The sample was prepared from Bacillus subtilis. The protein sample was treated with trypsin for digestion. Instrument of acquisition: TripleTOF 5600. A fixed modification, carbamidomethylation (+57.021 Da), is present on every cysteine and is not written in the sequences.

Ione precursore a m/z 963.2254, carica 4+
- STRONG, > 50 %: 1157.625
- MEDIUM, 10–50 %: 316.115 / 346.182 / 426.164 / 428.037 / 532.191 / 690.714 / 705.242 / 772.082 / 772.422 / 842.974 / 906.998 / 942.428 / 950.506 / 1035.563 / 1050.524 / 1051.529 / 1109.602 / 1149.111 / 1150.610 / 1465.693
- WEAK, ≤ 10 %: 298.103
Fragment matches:
| m/z | ion |
|---|---|
| 1157.625 | y22^2 |
| 1035.563 | y20^2 |
| 950.506 | y18^2 |
| 772.422 | y22^3+i |
| 1149.111 | y22-NH3^2 |
| 772.082 | y22^3 |
| 906.998 | y17^2 |
| 842.974 | y15^2 |
| 316.115 | DEA internal |
| 705.242 | b6-H2O |
| 690.714 | y20^3 |
| 298.103 | DEA-H2O internal |
Candidates, best first:
#1 FDSEDEAVDIANETPFGLSGAVHTSNLERGVAFAKR (prob. 60%)
Measured neutral mass: 3848.872 Da